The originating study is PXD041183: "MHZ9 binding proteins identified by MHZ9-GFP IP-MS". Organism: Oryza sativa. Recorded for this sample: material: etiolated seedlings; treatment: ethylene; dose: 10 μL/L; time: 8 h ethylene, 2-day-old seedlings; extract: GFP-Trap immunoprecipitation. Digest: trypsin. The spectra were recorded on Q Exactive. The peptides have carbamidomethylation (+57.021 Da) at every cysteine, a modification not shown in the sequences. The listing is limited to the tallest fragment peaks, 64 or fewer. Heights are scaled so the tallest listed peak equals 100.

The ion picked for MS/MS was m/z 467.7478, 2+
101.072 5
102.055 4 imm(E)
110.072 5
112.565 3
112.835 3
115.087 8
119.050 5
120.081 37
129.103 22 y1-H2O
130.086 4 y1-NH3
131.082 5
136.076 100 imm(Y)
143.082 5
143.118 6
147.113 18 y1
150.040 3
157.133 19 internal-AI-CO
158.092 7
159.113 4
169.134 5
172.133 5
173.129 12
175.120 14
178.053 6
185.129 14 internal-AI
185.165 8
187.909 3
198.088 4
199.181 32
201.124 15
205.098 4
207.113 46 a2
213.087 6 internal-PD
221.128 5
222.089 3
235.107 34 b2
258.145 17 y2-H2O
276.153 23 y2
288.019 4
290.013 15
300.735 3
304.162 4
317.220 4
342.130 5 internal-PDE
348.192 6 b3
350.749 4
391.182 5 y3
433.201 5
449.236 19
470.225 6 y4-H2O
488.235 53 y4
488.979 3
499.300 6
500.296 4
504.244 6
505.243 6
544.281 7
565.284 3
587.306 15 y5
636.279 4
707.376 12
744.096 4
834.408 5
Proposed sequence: YAIVPDEK, probability 99%
Formula: C43H67N9O14; Theoretical neutral mass: 933.4807 Da; Matched intensity: 54%; Backbone bonds with an ion: 6 of 7; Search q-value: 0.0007; Observed mass: 933.481 Da; Order taken from the database: Y1-A2